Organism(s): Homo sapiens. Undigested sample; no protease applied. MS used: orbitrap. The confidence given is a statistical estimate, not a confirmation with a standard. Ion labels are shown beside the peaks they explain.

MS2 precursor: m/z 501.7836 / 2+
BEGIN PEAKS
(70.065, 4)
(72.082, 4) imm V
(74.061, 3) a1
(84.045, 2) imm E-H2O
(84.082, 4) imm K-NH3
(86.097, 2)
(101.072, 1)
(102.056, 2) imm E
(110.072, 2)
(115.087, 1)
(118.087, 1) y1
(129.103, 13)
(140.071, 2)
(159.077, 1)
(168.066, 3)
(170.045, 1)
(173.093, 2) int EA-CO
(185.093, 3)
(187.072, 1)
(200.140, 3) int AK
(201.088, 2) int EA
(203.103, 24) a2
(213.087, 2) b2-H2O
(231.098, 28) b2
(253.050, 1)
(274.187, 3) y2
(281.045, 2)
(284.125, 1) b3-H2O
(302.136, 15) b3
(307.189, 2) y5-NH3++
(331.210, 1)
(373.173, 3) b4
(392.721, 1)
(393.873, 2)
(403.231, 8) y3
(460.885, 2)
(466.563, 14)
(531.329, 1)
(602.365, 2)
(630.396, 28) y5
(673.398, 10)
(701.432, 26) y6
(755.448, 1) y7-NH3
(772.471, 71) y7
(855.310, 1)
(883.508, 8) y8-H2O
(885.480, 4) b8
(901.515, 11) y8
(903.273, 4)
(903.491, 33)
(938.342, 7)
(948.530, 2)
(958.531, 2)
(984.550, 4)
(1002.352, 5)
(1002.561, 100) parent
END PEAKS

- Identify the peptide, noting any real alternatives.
  TEAAKVERV
Confidence: 98%
Runners-up: n/a

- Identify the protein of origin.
  FIGNL1-interacting regulator of recombination and mitosis (FIRRM, Q9NSG2), residues 755 to 763.

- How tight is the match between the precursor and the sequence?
  The calculated m/z comes out at 501.7826, for an error of +2.1 ppm.